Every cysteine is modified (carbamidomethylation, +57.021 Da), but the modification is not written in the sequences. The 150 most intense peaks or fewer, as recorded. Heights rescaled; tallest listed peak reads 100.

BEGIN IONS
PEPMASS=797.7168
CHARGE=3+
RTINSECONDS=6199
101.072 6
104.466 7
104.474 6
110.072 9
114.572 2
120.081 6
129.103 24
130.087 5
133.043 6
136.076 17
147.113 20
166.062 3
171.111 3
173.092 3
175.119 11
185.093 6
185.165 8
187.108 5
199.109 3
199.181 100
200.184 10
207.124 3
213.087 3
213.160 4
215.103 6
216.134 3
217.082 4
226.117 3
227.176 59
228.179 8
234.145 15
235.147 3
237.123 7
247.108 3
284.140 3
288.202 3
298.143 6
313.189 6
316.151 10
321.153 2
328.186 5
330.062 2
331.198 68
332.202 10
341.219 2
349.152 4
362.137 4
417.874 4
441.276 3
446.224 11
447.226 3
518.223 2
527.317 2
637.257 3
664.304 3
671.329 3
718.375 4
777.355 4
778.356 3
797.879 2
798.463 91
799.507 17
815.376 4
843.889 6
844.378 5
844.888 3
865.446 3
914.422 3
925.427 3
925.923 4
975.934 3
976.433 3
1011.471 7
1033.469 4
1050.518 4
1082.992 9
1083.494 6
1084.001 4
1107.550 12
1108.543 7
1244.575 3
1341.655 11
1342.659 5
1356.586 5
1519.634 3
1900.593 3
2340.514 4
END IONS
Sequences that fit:
1. IIVDTYGGACPHGGGAFSGKDPSK | very high, 99%
Modifications: only the fixed ones; Calculated monoisotopic mass: 2390.1325 Da; Intensity explained: 67%; Bonds covered: 15 of 23; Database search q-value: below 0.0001
Peaks accounted for: imm. H at 110.072 | imm. F at 120.081 | y1-H2O+ at 129.103 | y1-NH3+ at 130.087 | imm. C(cam) at 133.043 | imm. Y at 136.076 | y1+ at 147.113 | int PS at 185.093 | int IV-CO at 185.165 | a2+ at 199.181 | a2+ iso1 at 200.184 | int DP at 213.087 | int IV at 213.160 | y4-NH3++ at 215.103 | y2-H2O+ at 216.134 | int DT at 217.082 | b2+ at 227.176 | b2+ iso1 at 228.179 | y2+ at 234.145 | y2+ iso1 at 235.147 | int VDT-H2O at 298.143 | y3-H2O+ at 313.189 | int VDT at 316.151 | int IVD at 328.186 | y3+ at 331.198 | y3+ iso1 at 332.202 | int YGGA at 349.152 | b4+ at 441.276 | y4+ at 446.224 | y4+ iso1 at 447.226 | y7+ at 718.375 | y17++ at 815.376 | y18++ at 843.889 | y8+ at 865.446 | y19++ at 925.427 | y19++ iso1 at 925.923 | y20++ at 975.934 | y20++ iso1 at 976.433 | y21++ at 1033.469 | y11+ at 1050.518 | y22++ at 1082.992 | y22++ iso1 at 1083.494 | y22++ iso2 at 1084.001 | y12+ at 1107.550 | y14+ at 1341.655 | y14+ iso1 at 1342.659

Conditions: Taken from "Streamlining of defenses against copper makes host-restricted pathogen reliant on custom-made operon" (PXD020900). Sample organism: Bordetella bronchiseptica. Experimental condition: material: cells; medium: Stainer-Scholte medium. Enzyme: trypsin. These spectra were measured on Q Exactive.